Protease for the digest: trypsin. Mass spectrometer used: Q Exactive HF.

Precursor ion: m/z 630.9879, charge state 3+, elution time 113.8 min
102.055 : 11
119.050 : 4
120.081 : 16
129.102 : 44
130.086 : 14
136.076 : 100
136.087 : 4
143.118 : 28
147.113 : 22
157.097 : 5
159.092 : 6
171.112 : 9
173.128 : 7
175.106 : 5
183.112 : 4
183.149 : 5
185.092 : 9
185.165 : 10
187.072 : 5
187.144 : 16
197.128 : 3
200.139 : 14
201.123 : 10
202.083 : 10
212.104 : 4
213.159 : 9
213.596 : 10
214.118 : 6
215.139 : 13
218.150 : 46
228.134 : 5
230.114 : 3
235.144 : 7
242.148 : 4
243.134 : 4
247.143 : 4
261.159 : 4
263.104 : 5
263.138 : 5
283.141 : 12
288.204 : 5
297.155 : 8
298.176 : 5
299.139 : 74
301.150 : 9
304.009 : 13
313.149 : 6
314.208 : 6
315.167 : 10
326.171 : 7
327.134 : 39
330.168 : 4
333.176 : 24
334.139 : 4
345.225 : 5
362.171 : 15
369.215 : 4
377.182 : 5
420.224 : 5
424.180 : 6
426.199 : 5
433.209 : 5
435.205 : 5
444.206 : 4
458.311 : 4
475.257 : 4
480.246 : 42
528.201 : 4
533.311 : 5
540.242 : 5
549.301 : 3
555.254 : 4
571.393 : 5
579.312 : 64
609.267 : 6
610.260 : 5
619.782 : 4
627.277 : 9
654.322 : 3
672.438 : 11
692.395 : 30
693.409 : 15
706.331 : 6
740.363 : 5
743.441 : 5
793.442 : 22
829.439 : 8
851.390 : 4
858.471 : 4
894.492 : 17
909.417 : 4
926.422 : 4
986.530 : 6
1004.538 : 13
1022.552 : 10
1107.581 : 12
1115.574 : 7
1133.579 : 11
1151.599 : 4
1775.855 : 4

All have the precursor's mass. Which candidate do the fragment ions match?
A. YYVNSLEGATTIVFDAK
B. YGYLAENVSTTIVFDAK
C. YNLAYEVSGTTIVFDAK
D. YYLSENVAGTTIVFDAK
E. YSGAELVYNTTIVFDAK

Pick A, YYVNSLEGATTIVFDAK. Matched b and y ions stand at 16 for A, 8 for B, 8 for C, 10 for D and 8 for E.

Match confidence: very high, 99%
Peak labels: 136.076 -> imm. Y | 299.139 -> a2 | 579.312 -> y5 | 218.150 -> y2 | 129.102 -> y1-H2O | 480.246 -> y4 | 327.134 -> b2 | 692.395 -> y6 | 333.176 -> y3 | 793.442 -> y7 | 147.113 -> y1 | 894.492 -> y8 | 120.081 -> imm. F | 187.144 -> int TI-CO | 362.171 -> int VFD | 130.086 -> y1-NH3 | 200.139 -> y2-H2O | 1004.538 -> y10-H2O | 215.139 -> int TI | 283.141 -> int VNS-H2O | 102.055 -> imm. E | 1133.579 -> y11-H2O | 202.083 -> int NS | 1022.552 -> y10 | 315.167 -> y3-H2O | 185.165 -> int IV-CO | 201.123 -> y2-NH3 | 213.159 -> int IV | 301.150 -> int VNS | 627.277 -> b5 | 235.144 -> int YV-CO | 214.118 -> int VN | 609.267 -> b5-H2O | 314.208 -> int TIV | 377.182 -> int YVN | 187.072 -> int EG | 426.199 -> b3 | 740.363 -> b6 | 540.242 -> b4 | 263.138 -> int YV | 263.104 -> int FD | 433.209 -> int VFDA | 475.257 -> int IVFD | 243.134 -> int LE | 1151.599 -> y11 | 926.422 -> b8 | 247.143 -> int VF | 334.139 -> int FDA | 444.206 -> int NSLE | 330.168 -> int SLE | 212.104 -> int GAT-H2O | 851.390 -> b7-H2O | 197.128 -> int TI-H2O | 230.114 -> int GAT